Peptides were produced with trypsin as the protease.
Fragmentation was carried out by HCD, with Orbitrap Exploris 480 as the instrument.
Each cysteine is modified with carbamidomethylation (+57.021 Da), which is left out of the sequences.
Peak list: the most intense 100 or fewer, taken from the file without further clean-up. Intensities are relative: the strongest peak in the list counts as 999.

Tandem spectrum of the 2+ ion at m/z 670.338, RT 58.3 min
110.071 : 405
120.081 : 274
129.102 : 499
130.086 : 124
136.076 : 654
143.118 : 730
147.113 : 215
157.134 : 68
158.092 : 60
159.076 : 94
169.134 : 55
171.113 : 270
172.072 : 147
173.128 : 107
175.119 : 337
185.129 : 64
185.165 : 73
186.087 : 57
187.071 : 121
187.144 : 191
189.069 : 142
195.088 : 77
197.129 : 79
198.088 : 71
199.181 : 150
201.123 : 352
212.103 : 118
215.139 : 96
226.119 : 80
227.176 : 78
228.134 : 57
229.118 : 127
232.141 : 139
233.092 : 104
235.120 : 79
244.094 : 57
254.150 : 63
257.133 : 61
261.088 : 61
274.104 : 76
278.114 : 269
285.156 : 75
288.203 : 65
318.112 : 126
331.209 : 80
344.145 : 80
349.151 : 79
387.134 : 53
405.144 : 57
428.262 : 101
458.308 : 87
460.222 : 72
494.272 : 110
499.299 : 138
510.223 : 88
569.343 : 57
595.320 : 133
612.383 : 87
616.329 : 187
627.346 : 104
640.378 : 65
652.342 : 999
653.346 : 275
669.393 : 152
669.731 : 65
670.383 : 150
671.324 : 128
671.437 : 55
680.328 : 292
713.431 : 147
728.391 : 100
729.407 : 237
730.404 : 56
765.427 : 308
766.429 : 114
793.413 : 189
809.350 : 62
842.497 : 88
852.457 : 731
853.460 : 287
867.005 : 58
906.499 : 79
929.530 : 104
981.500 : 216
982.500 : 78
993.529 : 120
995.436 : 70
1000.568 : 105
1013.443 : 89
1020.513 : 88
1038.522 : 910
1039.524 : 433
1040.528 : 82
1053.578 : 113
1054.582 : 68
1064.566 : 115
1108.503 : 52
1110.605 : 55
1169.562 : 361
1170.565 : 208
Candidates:
1. GIMGESIGTYVGR, probability 0.99
Modifications: none; Formula: C57H94N16O19S; Explained intensity: 52%; Measured neutral mass: 1338.661 Da
Identified fragments: y1 = 175.119; y2 = 232.141; y3 = 331.209; y4 = 494.272; y5 = 595.320; y6 = 652.342; y7 = 765.427; y8 = 852.457; y9 = 981.500; y10 = 1038.522; y11 = 1169.562; b2 = 171.113; y1-17 = 158.092; y10-18 = 1020.513; a2 = 143.118; int GT = 159.076; int SI-28 = 173.128; int GE = 187.071; int MG = 189.069; int SI = 201.123; int GES = 274.104; int MGE = 318.112; int MGES = 405.144; immonium Y = 136.076; y6 iso1 = 653.346; y7 iso1 = 766.429; y8 iso1 = 853.460; y9 iso1 = 982.500; y10 iso1 = 1039.524; y10 iso2 = 1040.528; y11 iso1 = 1170.565